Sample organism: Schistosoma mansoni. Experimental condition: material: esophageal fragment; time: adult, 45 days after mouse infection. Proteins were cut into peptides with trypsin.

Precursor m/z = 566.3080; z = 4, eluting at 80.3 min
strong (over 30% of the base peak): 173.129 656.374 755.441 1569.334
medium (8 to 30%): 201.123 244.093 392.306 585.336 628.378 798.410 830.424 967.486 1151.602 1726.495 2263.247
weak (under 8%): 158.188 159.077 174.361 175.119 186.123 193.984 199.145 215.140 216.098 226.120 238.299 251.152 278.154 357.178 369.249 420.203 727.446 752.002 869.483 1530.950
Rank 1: SILRDAVNELALHYFNKMK
Conf.: 99%
Formula: C102H164N28O28S
Error: +1.7 ppm
Intensity explained: 69%
Cleavages seen: 9 of 18
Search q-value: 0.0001
Protein: T-complex protein 1 subunit delta (G4VHD9)
Organism: Schistosoma mansoni
Neutral mass: 2261.203 Da
Residues whose order the peaks leave open: S1-I2, L3-D5, E9-L10, A11-L12, Y14-K17, M18-K19
What each peak is: a2 173.129 | b2 201.123 | int. NE-CO 216.098 | int. NE 244.093 | int. LH 251.152 | y2 278.154 | int. NEL 357.178 | b5 585.336 | a6 628.378 | b6 656.374 | a7 727.446 | b7 755.441 | y6 830.424 | b8 869.483 | y7 967.486 | y9 1151.602